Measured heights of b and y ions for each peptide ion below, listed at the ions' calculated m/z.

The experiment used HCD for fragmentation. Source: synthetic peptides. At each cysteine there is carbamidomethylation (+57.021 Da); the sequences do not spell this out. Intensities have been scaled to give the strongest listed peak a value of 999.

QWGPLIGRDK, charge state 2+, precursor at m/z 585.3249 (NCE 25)
147.113(176) y1
315.145(294) b2
372.167(176) b3
399.745(176) y7^2
428.256(353) y8^2
475.262(764) y4
512.272(294) b9^2
521.296(235) y9^2
588.346(235) y5
695.388(59) b6
798.483(294) y7
855.505(999) y8

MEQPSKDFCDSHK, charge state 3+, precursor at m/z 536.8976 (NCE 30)
147.113(100) y1
261.090(280) b2
284.172(30) y2
371.204(110) y3
389.149(100) b3
397.169(20) y6^2
454.682(10) y7^2
486.231(50) y4
518.729(70) y8^2
562.245(110) y9^2
610.772(999) y10^2
646.261(80) y5
674.801(60) y11^2
739.322(150) y12^2
793.330(90) y6
816.356(20) b7
908.357(120) y7
1036.452(30) y8
1123.484(50) y9
1220.536(50) y10

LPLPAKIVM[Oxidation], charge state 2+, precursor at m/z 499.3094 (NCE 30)
166.053(70) y1
211.144(629) b2
265.122(40) y2
324.228(100) b3
337.699(230) y6^2
378.206(10) y3
394.241(60) y7^2
442.767(180) y8^2
506.301(30) y4
577.338(30) y5
620.413(20) b6
674.391(999) y6
787.475(200) y7
832.565(20) b8
884.527(70) y8